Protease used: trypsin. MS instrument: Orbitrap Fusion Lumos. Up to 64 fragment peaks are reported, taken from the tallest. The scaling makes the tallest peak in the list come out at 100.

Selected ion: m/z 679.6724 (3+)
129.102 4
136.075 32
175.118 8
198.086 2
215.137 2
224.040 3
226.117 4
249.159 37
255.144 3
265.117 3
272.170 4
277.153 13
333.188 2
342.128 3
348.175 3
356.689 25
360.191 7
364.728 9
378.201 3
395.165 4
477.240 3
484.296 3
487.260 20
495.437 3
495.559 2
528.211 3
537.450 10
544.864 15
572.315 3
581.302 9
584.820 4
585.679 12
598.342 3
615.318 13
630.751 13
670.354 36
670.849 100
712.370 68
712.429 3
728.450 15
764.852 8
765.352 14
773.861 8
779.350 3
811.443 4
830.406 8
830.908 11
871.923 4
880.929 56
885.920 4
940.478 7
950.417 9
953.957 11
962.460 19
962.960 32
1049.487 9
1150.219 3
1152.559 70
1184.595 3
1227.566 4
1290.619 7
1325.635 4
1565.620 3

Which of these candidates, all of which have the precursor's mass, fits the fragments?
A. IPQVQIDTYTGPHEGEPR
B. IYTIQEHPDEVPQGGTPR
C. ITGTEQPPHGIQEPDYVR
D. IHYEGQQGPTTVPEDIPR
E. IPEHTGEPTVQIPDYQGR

B

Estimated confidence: secure
Fragment assignments:
175.118 → y1
272.170 → y2
487.260 → y5
615.318 → y6
712.370 → y7
356.689 → y7++
811.443 → y8
940.478 → y9
1152.559 → y11
773.861 → y14++
830.406 → y15++
880.929 → y16++
962.460 → y17++
277.153 → b2
378.201 → b3
1325.635 → b11
255.144 → y2-NH3
348.175 → y7-NH3++
764.852 → y14-H2O++
765.352 → y14-NH3++
871.923 → y16-H2O++
360.191 → b3-H2O
249.159 → a2
215.137 → TI internal
226.117 → PQ internal
265.117 → YT internal
342.128 → PDE internal
395.165 → QEH internal
136.075 → imm. Y
830.908 → y15++ isotope
962.960 → y17++ isotope